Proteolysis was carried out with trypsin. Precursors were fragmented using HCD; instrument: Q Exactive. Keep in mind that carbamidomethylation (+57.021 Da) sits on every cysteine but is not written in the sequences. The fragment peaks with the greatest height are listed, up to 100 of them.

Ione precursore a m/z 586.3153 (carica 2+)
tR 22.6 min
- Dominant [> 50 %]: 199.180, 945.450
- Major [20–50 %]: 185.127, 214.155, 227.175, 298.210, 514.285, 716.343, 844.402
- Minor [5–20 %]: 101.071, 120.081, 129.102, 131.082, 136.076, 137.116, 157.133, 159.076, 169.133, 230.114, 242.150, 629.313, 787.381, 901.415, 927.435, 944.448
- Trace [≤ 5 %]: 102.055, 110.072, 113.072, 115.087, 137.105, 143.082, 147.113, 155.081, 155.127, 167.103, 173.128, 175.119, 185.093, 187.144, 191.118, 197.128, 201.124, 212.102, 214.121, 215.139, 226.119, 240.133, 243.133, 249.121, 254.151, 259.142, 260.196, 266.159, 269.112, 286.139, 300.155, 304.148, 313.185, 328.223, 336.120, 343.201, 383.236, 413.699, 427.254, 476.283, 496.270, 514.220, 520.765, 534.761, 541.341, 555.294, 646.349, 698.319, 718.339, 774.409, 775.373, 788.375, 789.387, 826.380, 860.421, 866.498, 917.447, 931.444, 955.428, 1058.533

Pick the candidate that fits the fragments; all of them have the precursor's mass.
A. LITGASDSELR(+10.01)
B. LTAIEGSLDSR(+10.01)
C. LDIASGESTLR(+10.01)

(A)
The number of matched b and y ions is 12 for A, 3 for B and 3 for C.

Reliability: 0.99
Fragment matches: 102.055: imm E, 131.082: int(TG-CO), 159.076: int(TG), 185.127: y1, 187.144: int(IT-CO), 197.128: int(IT-H2O), 199.180: a2, 212.102: int(TGA-H2O), 215.139: int(IT), 227.175: b2, 230.114: int(TGA), 243.133: int(EL), 298.210: y2, 328.223: b3, 413.699: y8-H2O²⁺, 427.254: y3, 496.270: y4-H2O, 514.285: y4, 520.765: y10-H2O²⁺, 629.313: y5, 716.343: y6, 787.381: y7, 844.402: y8, 927.435: y9-H2O, 945.450: y9, 1058.533: y10